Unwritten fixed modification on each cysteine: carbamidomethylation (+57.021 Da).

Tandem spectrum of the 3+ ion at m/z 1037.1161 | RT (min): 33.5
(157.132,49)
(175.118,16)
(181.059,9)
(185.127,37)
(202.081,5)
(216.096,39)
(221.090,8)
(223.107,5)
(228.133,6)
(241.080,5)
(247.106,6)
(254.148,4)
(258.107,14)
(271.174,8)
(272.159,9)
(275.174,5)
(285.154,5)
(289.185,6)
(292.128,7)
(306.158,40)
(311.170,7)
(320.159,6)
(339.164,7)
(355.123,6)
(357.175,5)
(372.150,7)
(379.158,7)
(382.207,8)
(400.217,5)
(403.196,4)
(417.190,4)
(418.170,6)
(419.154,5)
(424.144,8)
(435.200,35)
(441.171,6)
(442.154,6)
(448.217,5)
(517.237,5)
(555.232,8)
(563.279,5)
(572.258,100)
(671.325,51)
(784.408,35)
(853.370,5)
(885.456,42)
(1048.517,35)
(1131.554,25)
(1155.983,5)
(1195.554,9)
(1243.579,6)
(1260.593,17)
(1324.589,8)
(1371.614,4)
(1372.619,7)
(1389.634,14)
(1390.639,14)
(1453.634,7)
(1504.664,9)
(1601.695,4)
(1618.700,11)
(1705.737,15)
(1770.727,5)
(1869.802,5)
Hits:
1. ALSQYGVQENSYSNDEEM[Oxidation]YTLVHEMR [confident, 99%]
Explained intensity: 85%; Backbone bonds with an ion: 15 of 25; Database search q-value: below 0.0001; Stretches of unproven order: A1-L2, G6-D15
Fragment annotation: [(157.132, "a2"), (175.118, "y1"), (185.127, "b2"), (202.081, "int. NS"), (216.096, "int. SQ"), (221.090, "int. YG"), (228.133, "int. VQ"), (254.148, "b3-H2O"), (258.107, "int. QE"), (272.159, "b3"), (285.154, "int. GVQ"), (292.128, "int. QY"), (306.158, "y2"), (320.159, "int. YGV"), (339.164, "int. VQE-H2O"), (357.175, "int. VQE"), (372.150, "int. QEN"), (379.158, "int. SQY"), (382.207, "b4-H2O"), (400.217, "b4"), (417.190, "y3-H2O"), (418.170, "y3-NH3"), (435.200, "y3"), (448.217, "int. QYGV"), (555.232, "y4-NH3"), (563.279, "b5"), (572.258, "y4"), (671.325, "y5"), (784.408, "y6"), (885.456, "y7"), (1048.517, "y8"), (1131.554, "y9-CH4SO"), (1195.554, "y9"), (1260.593, "y10-CH4SO"), (1324.589, "y10"), (1389.634, "y11-CH4SO"), (1390.639, "y11-CH4SO M+1"), (1453.634, "y11"), (1504.664, "y12-CH4SO"), (1618.700, "y13-CH4SO"), (1705.737, "y14-CH4SO")]

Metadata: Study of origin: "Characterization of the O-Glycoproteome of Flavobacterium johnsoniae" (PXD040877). Species of origin: Flavobacterium johnsoniae UW101. The protease used was trypsin. The mass spectrometer used for acquisition was Orbitrap Fusion Lumos.